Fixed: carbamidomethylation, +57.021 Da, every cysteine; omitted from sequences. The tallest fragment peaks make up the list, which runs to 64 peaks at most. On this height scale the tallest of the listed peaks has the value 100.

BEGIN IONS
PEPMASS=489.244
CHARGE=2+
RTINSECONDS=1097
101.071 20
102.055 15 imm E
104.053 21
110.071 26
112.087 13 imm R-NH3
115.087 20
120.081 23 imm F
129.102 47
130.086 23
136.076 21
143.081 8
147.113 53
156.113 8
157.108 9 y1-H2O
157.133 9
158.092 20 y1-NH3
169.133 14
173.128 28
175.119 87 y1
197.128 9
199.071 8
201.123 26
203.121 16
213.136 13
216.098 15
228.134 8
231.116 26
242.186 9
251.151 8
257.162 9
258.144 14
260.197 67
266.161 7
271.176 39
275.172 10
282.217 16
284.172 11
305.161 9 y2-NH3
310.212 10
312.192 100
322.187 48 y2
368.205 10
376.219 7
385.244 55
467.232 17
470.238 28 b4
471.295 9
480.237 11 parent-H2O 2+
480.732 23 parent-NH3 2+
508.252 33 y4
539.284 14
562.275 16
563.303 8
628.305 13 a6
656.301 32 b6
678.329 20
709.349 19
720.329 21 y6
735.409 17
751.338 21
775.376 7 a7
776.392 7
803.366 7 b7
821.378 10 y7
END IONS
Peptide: RTPDGEFR
Confidence: 99%
PTMs: none
Elemental formula: C41H64N14O14
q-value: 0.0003
Protein's organism: Bacillus amyloliquefaciens

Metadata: The sample was prepared from Bacillus amyloliquefaciens. Sample details: strain: Ba168 (CGMCC 6462); material: culture supernatant proteins; medium: inorganic nitrogen medium (glucose, ammonium sulfate); time: 72 h; extract: ammonium sulfate precipitate, tryptic digest. Cleaved with trypsin. Mass spectrometer used: Q Exactive.